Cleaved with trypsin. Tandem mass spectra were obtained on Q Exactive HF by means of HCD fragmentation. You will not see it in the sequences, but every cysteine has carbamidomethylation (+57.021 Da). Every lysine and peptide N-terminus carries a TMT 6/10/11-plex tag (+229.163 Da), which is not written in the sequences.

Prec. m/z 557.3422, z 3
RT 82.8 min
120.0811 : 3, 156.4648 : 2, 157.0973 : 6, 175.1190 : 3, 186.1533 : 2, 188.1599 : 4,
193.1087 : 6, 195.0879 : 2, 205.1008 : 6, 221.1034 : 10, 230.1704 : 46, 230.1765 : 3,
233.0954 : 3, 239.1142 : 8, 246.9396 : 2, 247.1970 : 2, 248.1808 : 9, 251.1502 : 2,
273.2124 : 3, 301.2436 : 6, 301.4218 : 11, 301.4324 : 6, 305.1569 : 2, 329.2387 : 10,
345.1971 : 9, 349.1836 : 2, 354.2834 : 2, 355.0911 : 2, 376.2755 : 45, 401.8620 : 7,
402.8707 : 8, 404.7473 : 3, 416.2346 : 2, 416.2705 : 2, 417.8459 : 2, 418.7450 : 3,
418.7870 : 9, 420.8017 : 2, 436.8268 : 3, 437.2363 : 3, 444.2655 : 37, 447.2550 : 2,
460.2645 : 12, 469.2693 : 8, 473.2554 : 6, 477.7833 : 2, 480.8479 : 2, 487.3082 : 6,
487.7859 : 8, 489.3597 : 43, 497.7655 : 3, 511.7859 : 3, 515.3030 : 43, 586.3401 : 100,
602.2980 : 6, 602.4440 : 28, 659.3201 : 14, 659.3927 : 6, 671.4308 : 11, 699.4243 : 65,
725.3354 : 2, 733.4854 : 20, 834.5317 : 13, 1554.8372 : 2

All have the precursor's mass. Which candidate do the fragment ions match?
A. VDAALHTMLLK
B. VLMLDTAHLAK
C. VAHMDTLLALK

A = VDAALHTMLLK. How many b and y ions does each candidate match? 12 for A, 2 for B and 3 for C.

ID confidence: 99%
Matched peaks:
TM-CO internal	205.10
HT-H2O internal	221.10
tag ion	230.17
TM internal	233.10
HT internal	239.11
LH internal	251.15
a1	301.24
b1	329.24
y1	376.28
a2	416.27
b6++	418.75
b2	444.27
b7-H2O++	460.26
b7++	469.27
y6-NH3++	477.78
a3	487.31
y2	489.36
b3	515.30
b4	586.34
y3	602.44
a5	671.43
b5	699.42
y4	733.49
y5	834.53